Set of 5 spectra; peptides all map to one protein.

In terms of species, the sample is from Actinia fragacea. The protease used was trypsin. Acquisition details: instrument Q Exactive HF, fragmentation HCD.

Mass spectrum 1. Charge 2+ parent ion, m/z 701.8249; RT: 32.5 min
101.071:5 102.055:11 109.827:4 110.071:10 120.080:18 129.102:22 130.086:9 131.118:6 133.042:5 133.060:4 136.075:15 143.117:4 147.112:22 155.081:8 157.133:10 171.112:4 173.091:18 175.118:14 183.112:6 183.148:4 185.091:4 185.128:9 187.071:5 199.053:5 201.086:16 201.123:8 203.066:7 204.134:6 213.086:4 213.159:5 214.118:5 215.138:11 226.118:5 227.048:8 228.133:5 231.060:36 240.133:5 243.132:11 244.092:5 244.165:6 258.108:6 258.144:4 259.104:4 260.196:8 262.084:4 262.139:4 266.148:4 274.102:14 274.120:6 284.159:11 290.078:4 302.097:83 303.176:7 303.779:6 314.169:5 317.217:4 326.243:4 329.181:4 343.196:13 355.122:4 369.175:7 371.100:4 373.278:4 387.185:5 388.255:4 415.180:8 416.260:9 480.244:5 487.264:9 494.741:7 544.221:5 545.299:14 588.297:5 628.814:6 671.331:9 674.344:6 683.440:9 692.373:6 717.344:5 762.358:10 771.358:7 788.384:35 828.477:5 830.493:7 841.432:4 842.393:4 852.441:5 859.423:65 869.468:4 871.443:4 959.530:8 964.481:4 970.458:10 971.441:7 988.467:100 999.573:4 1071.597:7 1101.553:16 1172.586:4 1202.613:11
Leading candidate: DDALEANEELQR (0.99)
Peak annotations:
y(1)	175.118
y(2)	303.176
y(3)	416.260
y(4)	545.299
y(5)	674.344
y(6)	788.384
y(7)	859.423
y(8)	988.467
y(8) 2+	494.741
y(9)	1101.553
y(10)	1172.586
b(2)	231.060
b(3)	302.097
b(4)	415.180
b(5)	544.221
y(6)-NH3	771.358
y(7)-NH3	842.393
y(8)-H2O	970.458
y(8)-NH3	971.441
a(2)	203.066
a(3)	274.102
a(4)	387.185
int AL-CO	157.133
int EA-CO	173.091
int AL	185.128
int DA	187.071
int EA	201.086
int LE-CO	215.138
int LE	243.132
int NE	244.092
int ALE	314.169
Imm-Q	101.071
Imm-E	102.055

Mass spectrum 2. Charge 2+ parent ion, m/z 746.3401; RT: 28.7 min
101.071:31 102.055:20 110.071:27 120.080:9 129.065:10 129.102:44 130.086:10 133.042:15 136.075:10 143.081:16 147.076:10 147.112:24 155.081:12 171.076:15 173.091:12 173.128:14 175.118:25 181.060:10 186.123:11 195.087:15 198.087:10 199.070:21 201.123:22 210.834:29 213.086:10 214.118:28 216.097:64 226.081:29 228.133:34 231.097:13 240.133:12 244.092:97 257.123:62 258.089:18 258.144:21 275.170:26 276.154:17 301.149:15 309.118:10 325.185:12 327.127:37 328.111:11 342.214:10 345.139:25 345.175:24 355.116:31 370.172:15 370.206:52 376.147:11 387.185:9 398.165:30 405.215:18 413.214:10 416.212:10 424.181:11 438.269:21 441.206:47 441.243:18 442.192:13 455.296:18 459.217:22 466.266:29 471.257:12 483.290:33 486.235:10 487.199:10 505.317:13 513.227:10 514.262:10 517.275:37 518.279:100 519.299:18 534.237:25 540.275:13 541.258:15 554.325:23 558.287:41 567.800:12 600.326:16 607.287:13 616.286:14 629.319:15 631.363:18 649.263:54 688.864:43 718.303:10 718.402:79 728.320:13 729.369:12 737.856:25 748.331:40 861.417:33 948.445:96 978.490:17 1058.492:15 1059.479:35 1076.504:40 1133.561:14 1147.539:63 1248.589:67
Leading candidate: NETAQSLVDEEEK (0.99)
Peak annotations:
y(1)	147.112
y(2)	276.154
y(4)	534.237
y(5)	649.263
y(6)	748.331
y(7)	861.417
y(8)	948.445
y(9)	1076.504
y(10)	1147.539
y(11)	1248.589
b(2)	244.092
b(3)	345.139
y(1)-H2O	129.102
y(1)-NH3	130.086
y(2)-H2O	258.144
y(3)-H2O	387.185
y(9)-H2O	1058.492
y(9)-NH3	1059.479
y(11)-NH3 2+	616.286
b(2)-H2O	226.081
b(3)-H2O	327.127
b(3)-NH3	328.111
b(4)-H2O	398.165
a(2)	216.097
int TAQ	301.149
Imm-Q	101.071
Imm-E	102.055

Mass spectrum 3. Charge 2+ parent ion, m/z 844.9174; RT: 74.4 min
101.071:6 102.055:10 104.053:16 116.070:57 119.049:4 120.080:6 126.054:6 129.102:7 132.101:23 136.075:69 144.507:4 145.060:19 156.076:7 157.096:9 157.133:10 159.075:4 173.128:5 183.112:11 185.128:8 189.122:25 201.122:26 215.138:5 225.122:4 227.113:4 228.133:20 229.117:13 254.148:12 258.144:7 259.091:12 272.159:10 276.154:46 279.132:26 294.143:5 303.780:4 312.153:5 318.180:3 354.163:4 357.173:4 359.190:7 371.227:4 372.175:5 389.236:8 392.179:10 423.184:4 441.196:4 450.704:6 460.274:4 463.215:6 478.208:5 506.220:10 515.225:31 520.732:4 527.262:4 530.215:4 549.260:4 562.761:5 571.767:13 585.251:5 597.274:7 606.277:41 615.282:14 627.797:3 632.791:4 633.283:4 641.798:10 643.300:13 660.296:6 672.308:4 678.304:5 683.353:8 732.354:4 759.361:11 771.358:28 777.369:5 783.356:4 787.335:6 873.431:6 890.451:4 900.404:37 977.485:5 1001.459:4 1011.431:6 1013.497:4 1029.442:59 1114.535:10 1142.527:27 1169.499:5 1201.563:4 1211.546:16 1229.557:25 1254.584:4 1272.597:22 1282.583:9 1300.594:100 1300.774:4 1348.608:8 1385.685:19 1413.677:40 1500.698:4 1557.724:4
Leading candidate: ERDELQEELSAISGL (0.99)
Peak annotations:
y(1)	132.101
y(2)	189.122
y(3)	276.154
y(4)	389.236
y(5)	460.274
b(4)	530.215
b(5)	643.300
b(6)	771.358
b(7)	900.404
b(7) 2+	450.704
b(8)	1029.442
b(8) 2+	515.225
b(9)	1142.527
b(9) 2+	571.767
b(10)	1229.557
b(10) 2+	615.282
b(11)	1300.594
b(12)	1413.677
b(13)	1500.698
b(14)	1557.724
y(3)-H2O	258.144
y(4)-H2O	371.227
b(8)-H2O	1011.431
b(8)-H2O 2+	506.220
b(9)-H2O 2+	562.761
b(10)-H2O	1211.546
b(10)-H2O 2+	606.277
b(11)-H2O	1282.583
b(11)-H2O 2+	641.798
a(1)	102.055
a(9)	1114.535
a(10)	1201.563
a(11)	1272.597
a(12)	1385.685
int SG	145.060
int AI-CO	157.133
int SA	159.075
int LS-CO	173.128
int LS-H2O	183.112
int AI	185.128
int LS	201.122
int LSA-H2O	254.148
int EE	259.091
int LSA	272.159
int EEL-H2O	354.163
int SAIS	359.190
int EEL	372.175
Imm-Q	101.071

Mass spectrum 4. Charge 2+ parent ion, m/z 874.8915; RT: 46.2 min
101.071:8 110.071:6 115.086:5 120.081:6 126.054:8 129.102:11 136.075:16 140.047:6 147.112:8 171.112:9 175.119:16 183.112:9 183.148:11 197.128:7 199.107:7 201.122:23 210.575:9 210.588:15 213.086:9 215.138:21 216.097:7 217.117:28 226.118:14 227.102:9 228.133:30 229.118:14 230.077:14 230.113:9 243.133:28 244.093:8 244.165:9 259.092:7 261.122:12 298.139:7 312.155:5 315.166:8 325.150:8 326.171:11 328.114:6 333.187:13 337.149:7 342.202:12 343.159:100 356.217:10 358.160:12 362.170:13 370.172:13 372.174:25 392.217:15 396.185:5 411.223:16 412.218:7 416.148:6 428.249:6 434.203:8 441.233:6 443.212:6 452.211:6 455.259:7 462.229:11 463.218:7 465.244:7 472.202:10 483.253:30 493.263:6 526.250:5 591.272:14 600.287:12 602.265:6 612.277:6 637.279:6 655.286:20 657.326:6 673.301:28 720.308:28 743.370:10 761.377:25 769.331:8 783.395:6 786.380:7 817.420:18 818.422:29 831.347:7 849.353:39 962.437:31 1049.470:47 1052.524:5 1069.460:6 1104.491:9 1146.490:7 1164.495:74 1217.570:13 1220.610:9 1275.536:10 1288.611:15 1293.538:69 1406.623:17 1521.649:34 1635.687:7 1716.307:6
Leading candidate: INDLEDSLEEEESAR (0.99)
Peak annotations:
y(1)	175.119
y(3)	333.187
y(4)	462.229
y(5)	591.272
y(6)	720.308
y(7)	849.353
y(8)	962.437
y(9)	1049.470
y(10)	1164.495
y(11)	1293.538
y(12)	1406.623
y(13)	1521.649
y(14)	1635.687
b(2)	228.133
b(3)	343.159
y(7)-H2O	831.347
y(10)-H2O	1146.490
y(11)-H2O	1275.536
b(3)-H2O	325.150
b(7)-H2O	769.331
a(3)	315.166
int DLE	358.160
int LEE	372.174
int NDLE	472.202

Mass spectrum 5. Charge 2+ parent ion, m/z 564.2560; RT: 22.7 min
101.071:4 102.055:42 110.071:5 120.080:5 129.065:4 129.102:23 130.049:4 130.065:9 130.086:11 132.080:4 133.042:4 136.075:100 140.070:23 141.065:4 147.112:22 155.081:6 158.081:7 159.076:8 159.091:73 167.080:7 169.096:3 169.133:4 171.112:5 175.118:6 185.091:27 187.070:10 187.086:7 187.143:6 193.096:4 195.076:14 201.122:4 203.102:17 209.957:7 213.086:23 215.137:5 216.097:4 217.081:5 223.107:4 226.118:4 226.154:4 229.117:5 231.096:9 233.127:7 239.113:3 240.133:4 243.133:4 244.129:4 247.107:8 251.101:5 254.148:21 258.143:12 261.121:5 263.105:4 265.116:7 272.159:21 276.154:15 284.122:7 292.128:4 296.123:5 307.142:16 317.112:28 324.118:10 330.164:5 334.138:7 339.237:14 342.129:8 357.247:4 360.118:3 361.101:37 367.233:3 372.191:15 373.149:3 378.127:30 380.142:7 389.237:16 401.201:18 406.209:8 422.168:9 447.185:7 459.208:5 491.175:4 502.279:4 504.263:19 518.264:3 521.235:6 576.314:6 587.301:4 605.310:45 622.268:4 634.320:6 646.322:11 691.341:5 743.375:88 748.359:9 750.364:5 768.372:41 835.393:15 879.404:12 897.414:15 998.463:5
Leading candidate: ETEYTDLEK (0.99)
Peak annotations:
y(1)	147.112
y(2)	276.154
y(3)	389.237
y(4)	504.263
y(5)	605.310
y(6)	768.372
y(7)	897.414
y(8)	998.463
b(2)	231.096
y(1)-H2O	129.102
y(1)-NH3	130.086
y(2)-H2O	258.143
y(5)-H2O	587.301
y(6)-H2O	750.364
y(7)-H2O	879.404
b(2)-H2O	213.086
b(3)-H2O	342.129
a(1)	102.055
a(2)	203.102
int TDL	330.164
int YTD	380.142
int TDLE	459.208
Imm-Y	136.075

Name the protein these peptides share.
Myosin-10-like (LOC116307794, A0A6P8J216, Actinia tenebrosa).